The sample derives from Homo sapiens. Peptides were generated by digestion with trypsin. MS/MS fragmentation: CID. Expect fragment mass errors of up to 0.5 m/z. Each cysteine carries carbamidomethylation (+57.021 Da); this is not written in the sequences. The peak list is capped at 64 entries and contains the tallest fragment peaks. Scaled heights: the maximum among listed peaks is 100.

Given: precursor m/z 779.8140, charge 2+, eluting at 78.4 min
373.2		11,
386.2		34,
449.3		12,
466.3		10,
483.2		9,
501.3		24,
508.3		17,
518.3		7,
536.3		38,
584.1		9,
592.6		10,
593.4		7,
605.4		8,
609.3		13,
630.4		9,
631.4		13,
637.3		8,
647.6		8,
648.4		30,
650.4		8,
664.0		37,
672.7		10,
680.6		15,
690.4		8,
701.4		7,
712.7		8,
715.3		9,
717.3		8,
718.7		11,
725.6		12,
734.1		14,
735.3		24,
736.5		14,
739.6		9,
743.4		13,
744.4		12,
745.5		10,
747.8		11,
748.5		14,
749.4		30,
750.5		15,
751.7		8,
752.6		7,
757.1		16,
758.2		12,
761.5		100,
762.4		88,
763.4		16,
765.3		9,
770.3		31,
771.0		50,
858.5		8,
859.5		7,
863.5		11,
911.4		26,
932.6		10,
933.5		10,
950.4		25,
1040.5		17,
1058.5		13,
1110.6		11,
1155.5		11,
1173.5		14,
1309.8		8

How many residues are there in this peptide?
Residues: 14.

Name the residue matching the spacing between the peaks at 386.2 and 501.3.
The residue matching the gap of 115.1 is aspartate (D), residue mass 115.0.

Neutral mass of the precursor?
Evaluating 2 × (m/z − 1.00728) gives 1557.613 Da.

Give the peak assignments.
y(4) 386.2 | y(5) 501.3 | y(6) 648.4 | y(7) 749.4 | y(8) 863.5 | y(9) 950.4 | y(10) 1110.6 | y(11)(2+) 637.3 | b(4) 449.3 | b(5) 609.3 | b(8) 911.4 | b(9) 1058.5 | b(10) 1173.5 | y(5)-18 483.2 | b(9)-18 1040.5 | b(10)-18 1155.5 | parent-18(2+) 771.0 | y(7) 13C 750.5

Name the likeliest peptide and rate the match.
[-17.0265]-QSSYCSNTFDGPGR
ID confidence: high, 99%
Next best: none close

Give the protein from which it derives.
Matrix metalloproteinase-19 (MMP19, Q99542), residues 162 to 175.

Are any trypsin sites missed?
Zero missed sites.

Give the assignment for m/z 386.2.
The peak at m/z 386.2 comes from y(4), that is, the last 4 residues (GPGR), charge 1+.

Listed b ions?
b4, b5, b8, b9 and b10.